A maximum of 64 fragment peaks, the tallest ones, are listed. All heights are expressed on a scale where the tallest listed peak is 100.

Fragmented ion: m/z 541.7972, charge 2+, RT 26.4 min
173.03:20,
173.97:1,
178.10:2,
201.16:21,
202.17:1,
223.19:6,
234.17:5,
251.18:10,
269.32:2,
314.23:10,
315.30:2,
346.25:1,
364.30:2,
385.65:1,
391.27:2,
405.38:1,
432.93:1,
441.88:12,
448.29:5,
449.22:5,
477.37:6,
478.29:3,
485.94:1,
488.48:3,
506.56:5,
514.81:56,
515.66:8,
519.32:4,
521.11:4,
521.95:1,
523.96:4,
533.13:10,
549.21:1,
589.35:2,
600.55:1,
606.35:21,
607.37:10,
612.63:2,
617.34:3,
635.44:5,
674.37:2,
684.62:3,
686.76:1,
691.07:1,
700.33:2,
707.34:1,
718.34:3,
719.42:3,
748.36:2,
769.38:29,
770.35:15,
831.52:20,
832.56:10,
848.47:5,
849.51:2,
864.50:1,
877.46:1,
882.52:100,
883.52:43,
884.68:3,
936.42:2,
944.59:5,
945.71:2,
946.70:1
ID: TVLYGTGPFK (0.99)
Modifications: none | Calculated mass: 1081.5808 Da | Precursor mass error: -0.9 ppm | Explained intensity: 61% | Bonds covered: 6 of 9 | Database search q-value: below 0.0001 | Order not fixed by the main ion series: T1-V2, G5-T6, P8-F9
What each peak is:
a2	173.03
b2	201.16
b3	314.23
y3	391.27
y8++	441.88
y4	448.29
a4	449.22
b4	477.37
p-H2O++	533.13
y6	606.35
y6 13C	607.37
b6-H2O	617.34
b6	635.44
y7	769.38
y7 13C	770.35
y8	882.52
y8 13C	883.52
b9	936.42

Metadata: The sample was prepared from Eubacterium limosum. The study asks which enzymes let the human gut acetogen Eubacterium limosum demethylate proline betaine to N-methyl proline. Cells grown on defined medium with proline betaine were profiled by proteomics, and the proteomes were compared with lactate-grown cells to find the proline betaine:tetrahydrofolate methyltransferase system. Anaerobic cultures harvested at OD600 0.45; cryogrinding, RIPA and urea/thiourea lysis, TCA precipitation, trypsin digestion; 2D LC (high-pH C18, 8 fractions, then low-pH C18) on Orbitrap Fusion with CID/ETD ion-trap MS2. The sample: strain: ATCC 8486; material: cells; medium: defined medium with 50 mM proline betaine; treatment: growth substrate proline betaine. Digestion enzyme: trypsin. Note that the instrument was Orbitrap Fusion. MS2 resolution: low (0.5 m/z tolerance).